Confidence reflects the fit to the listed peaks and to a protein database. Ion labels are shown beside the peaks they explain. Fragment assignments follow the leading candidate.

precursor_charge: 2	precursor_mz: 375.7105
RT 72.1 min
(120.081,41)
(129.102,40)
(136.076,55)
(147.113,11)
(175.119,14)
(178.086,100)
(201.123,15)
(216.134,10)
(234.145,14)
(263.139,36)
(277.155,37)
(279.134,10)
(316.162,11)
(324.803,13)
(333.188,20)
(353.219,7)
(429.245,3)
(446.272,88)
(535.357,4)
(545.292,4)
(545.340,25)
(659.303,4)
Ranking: not identified
Observed mass: 749.406 Da

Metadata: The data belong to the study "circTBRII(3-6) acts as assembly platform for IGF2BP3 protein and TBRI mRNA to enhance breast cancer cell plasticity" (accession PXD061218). The sample material stems from Homo sapiens. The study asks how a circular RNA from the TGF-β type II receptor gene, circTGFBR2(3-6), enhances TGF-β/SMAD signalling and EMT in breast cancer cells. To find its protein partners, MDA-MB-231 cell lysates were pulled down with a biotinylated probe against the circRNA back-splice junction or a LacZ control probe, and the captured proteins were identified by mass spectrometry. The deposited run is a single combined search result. RNA pull-down with biotinylated probes and streptavidin beads from MDA-MB-231 lysate; on-bead trypsin digestion; nano C18 LC-MS/MS (120 min gradient) on Orbitrap Exploris 480, data-dependent top 20 HCD. Protease for the digest: trypsin. Fragmentation was carried out by HCD, with Orbitrap Exploris 480 as the instrument.